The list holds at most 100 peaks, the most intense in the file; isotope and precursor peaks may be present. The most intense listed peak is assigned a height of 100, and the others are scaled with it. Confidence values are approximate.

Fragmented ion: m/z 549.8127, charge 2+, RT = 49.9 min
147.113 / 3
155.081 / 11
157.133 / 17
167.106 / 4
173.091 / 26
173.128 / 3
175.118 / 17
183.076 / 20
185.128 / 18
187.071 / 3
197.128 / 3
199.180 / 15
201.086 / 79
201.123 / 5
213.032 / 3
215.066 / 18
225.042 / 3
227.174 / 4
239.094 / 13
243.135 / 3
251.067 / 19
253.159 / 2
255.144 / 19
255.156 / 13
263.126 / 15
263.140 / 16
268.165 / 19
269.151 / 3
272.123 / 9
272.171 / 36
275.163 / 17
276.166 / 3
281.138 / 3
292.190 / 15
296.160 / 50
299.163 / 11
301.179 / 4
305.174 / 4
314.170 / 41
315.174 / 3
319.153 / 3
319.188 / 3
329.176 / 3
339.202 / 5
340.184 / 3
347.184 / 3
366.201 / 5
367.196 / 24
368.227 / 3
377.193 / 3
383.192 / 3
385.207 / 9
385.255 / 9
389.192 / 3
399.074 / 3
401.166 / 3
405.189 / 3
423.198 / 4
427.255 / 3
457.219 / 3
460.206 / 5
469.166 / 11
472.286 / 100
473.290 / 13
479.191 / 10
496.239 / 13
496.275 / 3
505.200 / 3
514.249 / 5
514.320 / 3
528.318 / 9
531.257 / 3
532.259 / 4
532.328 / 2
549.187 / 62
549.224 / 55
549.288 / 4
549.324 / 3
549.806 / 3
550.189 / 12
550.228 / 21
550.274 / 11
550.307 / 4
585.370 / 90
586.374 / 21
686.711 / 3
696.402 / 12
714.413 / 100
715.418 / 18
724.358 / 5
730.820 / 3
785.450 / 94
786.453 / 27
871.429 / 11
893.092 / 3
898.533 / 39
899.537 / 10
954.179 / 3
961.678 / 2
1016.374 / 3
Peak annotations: [(157.13, "internal AL-28"), (173.09, "a2"), (173.13, "internal IS-28"), (175.12, "y1"), (183.08, "b2-18"), (185.13, "internal AL"), (201.09, "b2"), (201.12, "internal IS"), (243.14, "internal Q[Deamidated]I"), (255.14, "y2-17"), (272.17, "y2"), (296.16, "b3-18"), (314.17, "b3"), (315.17, "b3+i"), (367.20, "b4-18"), (368.23, "y3-17"), (385.21, "b4"), (385.26, "y3"), (427.26, "internal LAQ[Deamidated]I"), (472.29, "y4"), (473.29, "y4+i"), (496.24, "b5-18"), (514.25, "b5"), (549.81, "parent^2"), (585.37, "y5"), (586.37, "y5+i"), (696.40, "y6-18"), (714.41, "y6"), (715.42, "y6+i"), (785.45, "y7"), (786.45, "y7+i"), (898.53, "y8"), (899.54, "y8+i")]
Proposed peptide: Q[Deamidated]ALAQ[Deamidated]ISLPR [0.99]
Mass error: +2.5 ppm
Backbone bonds with an ion: 8 of 9
Precursor neutral mass: 1097.611 Da
Residues whose order the peaks leave open: Q1-A2

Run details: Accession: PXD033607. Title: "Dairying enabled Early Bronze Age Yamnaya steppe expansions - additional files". Conditions of this sample: organism: Homo sapiens; material: dental calculus. Protease: trypsin. Peptides were fragmented with HCD and the spectra were recorded on Q Exactive HF.